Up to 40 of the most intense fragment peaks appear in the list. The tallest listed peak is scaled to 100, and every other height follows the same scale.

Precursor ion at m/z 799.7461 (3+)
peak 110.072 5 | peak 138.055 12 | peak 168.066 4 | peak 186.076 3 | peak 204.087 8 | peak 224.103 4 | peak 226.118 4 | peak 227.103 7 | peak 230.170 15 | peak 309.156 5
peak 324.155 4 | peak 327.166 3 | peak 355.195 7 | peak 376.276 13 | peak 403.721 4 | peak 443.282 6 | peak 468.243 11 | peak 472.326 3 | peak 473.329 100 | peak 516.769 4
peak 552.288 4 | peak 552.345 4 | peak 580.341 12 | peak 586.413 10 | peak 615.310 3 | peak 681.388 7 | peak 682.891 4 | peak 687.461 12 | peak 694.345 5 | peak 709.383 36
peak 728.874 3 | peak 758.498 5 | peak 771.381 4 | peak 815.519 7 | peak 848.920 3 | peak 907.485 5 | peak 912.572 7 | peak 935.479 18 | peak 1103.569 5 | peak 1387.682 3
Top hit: [+229.1629]-VNHEPEPAS[+79.9663]GASPGATIPK[+229.1629] (0.70); alternatively [+229.1629]-VNHEPEPASGAS[+79.9663]PGATIPK[+229.1629] (0.30)
The peaks do not settle the modification site.
Identified fragments for the leading candidate: {"110.07": "Imm-H", "226.12": "internal PGA", "227.10": "internal EP", "230.17": "whole tag", "324.16": "internal PEP", "327.17": "internal PGAT", "355.20": "b4++", "376.28": "y1", "403.72": "b5++", "443.28": "b2", "468.24": "b6++", "473.33": "y2", "516.77": "b7++", "552.29": "b8++", "552.35": "a3", "580.34": "b3", "586.41": "y3", "615.31": "b10-H3PO4++", "681.39": "a4", "682.89": "y13-H3PO4++", "687.46": "y4", "694.35": "b12-H3PO4++", "709.38": "b4", "758.50": "y5", "771.38": "b14-H3PO4++", "815.52": "y6", "907.49": "a6", "912.57": "y7", "935.48": "b6", "1103.57": "b8", "1387.68": "b12-H3PO4"}

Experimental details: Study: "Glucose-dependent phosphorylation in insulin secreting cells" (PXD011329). Organism(s): Rattus norvegicus. Conditions of this sample: strain: INS-1E; material: cell lysate; medium: Krebs-Ringer bicarbonate HEPES buffer; extract: TiO2 phosphopeptide-enriched; multiplexed conditions: high glucose 16.7 mM and low glucose 2.5 mM at 5, 30 and 60 min. enzyme=trypsin. MS instrument: LTQ Orbitrap Elite.